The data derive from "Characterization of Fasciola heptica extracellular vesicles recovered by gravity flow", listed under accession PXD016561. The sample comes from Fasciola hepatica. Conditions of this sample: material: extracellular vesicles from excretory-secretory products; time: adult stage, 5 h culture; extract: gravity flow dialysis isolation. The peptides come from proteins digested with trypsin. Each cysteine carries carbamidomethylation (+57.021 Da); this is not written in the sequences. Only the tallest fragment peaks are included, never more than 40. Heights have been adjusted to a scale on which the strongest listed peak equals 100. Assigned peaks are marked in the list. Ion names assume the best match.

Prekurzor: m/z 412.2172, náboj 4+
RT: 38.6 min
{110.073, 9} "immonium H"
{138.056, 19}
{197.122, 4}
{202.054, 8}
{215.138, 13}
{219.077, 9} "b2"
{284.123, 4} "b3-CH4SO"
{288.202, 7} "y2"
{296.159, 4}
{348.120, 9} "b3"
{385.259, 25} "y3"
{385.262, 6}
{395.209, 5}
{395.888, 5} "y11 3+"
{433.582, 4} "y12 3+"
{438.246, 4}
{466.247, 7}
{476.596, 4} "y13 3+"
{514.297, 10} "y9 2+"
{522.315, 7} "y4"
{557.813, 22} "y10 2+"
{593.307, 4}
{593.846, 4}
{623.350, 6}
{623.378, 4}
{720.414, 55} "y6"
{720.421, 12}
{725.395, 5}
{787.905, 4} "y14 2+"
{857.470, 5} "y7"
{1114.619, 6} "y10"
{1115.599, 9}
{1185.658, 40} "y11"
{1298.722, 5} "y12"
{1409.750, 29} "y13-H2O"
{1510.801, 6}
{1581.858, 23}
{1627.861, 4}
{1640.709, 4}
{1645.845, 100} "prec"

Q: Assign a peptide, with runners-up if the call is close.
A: AM(ox)EIASGLHPTHPIR
Conf.: 99%